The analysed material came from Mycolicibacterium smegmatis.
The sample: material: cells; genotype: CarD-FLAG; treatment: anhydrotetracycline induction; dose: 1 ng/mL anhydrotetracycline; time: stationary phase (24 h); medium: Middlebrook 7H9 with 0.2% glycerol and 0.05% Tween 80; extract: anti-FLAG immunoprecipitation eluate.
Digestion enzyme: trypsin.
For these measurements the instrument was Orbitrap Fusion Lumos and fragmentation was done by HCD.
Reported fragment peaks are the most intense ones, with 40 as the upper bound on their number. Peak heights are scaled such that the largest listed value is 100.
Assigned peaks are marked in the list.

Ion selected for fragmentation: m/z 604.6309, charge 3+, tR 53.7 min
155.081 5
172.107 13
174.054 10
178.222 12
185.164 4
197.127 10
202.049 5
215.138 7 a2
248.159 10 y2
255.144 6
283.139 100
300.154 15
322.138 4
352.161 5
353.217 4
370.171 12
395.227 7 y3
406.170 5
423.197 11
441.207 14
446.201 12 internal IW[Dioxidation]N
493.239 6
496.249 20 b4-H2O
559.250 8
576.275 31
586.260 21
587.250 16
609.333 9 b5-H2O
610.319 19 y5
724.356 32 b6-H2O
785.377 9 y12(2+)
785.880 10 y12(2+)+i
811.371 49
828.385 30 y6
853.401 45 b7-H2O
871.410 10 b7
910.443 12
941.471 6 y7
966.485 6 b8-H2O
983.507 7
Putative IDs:
1) ELDRLDEIW[Dioxidation]NTFTK [weak, 40%]
Neutral mass: 1810.871 Da